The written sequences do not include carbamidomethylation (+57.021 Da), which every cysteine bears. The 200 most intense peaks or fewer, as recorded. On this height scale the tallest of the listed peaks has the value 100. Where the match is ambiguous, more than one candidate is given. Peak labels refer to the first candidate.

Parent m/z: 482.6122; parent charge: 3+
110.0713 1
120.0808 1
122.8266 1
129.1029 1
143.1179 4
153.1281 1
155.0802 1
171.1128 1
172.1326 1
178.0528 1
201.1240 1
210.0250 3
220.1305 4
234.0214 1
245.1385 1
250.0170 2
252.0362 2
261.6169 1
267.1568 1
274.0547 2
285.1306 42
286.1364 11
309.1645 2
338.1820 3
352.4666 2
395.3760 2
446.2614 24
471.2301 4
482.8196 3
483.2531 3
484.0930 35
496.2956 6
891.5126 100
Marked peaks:
y4+: 496.2956
y8+: 891.5126
y8++: 446.2614
b2+ +AV: 171.1128
a2+: 143.1179
int(PG): 155.0802
imm H: 110.0713
Best hit: AVGDIVPGLQLAHR 50%; or something unlisted 50%
Measured neutral mass: 1444.815 Da

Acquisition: Sample origin: Clavibacter nebraskensis NCPPB 2581. Conditions of this sample: material: bacterial secretome; strain: DOAB232 (weakly aggressive); medium: tomato xylem sap (non-host). The protease used was trypsin. MS instrument: Q Exactive.